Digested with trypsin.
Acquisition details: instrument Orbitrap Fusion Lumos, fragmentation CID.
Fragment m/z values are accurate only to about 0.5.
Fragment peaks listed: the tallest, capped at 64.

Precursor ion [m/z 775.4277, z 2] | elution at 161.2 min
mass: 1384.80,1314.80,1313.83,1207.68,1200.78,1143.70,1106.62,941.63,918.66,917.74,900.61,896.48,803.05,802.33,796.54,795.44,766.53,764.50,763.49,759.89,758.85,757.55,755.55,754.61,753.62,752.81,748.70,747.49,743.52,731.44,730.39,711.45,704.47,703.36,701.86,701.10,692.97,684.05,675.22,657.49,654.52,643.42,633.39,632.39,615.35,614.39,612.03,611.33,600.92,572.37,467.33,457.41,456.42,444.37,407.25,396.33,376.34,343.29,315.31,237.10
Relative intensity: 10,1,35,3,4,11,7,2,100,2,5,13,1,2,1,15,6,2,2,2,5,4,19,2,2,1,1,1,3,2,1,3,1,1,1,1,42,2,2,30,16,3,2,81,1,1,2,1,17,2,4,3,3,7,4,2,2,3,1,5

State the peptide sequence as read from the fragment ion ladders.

The precursor's neutral mass is 1548.841 Da, given m/z 775.4277 and charge 2+.

y series read C-terminus first; origin at water plus a proton (19.018):
y2 237.10: +218.08 = possibly A + F, or A + M(+15.99), or M + S
y4 407.25: +170.15 = possibly A + V, or G + L/I
y6 632.39: +225.14 = possibly P + Q
y7 795.44: +163.05 = Y
y8 896.48: +101.04 = T
y10 1106.62: +210.14 = possibly L/I + P
y11 1207.68: +101.06 = T
Last y ion to MH+: 342.17 = L/I with the terminal +229.16

b series, read from the N-terminus, beginning at a proton (1.007):
b1 343.29: +342.28 = L/I with the terminal +229.16
b2 444.37: +101.08 = T
b4 654.52: +210.15 = possibly L/I + P
b5 755.55: +101.03 = T
b6 918.66: +163.11 = Y
b8 1143.70: +225.04 = possibly P + Q
b9 1200.78: +57.08 = G
b10 1313.83: +113.05 = L/I
b11 1384.80: +70.97 = A
Taking water and the last b ion from MH+ leaves 147.04 = perhaps F, or M(+15.99)

Sequence with mass gaps: (tmt)-LT[210.15]TY[225.04]GLA[147.04]. L stands for leucine or isoleucine, which have the same mass.

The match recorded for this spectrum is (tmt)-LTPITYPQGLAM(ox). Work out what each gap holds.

210.15 = PI (calculated 210.137)
225.04 = PQ (calculated 225.111)
147.04 = M(ox) (calculated 147.035)
Peptide mass: 1548.842 Da (calculated).

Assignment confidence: firm, 99%
Fragment matches: 237.10 [y2] | 407.25 [y4] | 632.39 [y6] | 795.44 [y7] | 896.48 [y8] | 1106.62 [y10] | 1207.68 [y11] | 343.29 [b1] | 444.37 [b2] | 654.52 [b4] | 755.55 [b5] | 918.66 [b6] | 1143.70 [b8] | 1200.78 [b9] | 1313.83 [b10] | 1384.80 [b11] | 900.61 [b6-H2O] | 766.53 [p-H2O^2] | 633.39 [y6 13C] | 796.54 [y7 13C] | 1314.80 [b10 13C]